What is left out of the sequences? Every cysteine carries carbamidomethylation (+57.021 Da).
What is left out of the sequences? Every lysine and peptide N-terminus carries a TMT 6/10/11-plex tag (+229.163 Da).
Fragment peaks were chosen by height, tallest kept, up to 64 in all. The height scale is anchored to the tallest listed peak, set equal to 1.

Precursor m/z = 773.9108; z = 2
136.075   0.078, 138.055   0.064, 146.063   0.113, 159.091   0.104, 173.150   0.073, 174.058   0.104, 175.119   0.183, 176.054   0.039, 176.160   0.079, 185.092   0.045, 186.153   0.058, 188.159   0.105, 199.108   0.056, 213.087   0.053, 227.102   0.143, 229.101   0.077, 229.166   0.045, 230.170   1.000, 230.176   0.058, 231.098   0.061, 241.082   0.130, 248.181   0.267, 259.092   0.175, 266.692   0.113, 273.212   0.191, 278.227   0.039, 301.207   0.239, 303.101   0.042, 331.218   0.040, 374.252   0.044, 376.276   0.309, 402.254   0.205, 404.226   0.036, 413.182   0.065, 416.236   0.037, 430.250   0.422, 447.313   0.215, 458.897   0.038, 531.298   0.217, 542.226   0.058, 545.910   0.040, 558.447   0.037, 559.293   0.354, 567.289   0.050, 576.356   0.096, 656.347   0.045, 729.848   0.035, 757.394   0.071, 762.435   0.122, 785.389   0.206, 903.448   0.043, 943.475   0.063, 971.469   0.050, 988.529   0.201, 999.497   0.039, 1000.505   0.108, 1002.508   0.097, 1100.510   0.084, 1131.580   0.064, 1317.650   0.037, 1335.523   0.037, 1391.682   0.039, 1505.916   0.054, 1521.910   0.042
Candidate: AEEPEWEAK
Conf.: high
Modifications: only the fixed ones
Calculated mass: 1545.8081 Da
Precursor error: -0.7 ppm
Intensity explained: 66%
Cleavages seen: 8 of 8
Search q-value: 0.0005
Organism: Rattus norvegicus
Residues the ladder does not order: none
Assignments: 376.276 [y1+], 447.313 [y2+], 576.356 [y3+], 762.435 [y4+], 988.529 [y6+], 301.207 [b1+], 430.250 [b2+], 559.293 [b3+], 656.347 [b4+], 785.389 [b5+], 971.469 [b6+], 1100.510 [b7+], 273.212 [a1+], 402.254 [a2+], 531.298 [a3+], 757.394 [a5+], 943.475 [a6+], 199.108 [internal EP-CO], 227.102 [internal EP], 231.098 [internal EE-CO], 241.082 [internal EE-H2O], 259.092 [internal EE], 413.182 [internal PEW], 542.226 [internal EPEW], 159.091 [Imm-W], 230.170 [intact tag]

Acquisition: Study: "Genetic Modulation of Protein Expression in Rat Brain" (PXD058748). Sample source (organism): Rattus norvegicus. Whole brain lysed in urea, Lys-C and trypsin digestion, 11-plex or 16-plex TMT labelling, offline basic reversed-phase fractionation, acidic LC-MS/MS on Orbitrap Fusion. Conditions of this sample: material: whole brain. Digested with trypsin. Fragmentation: HCD; instrument: Orbitrap Fusion.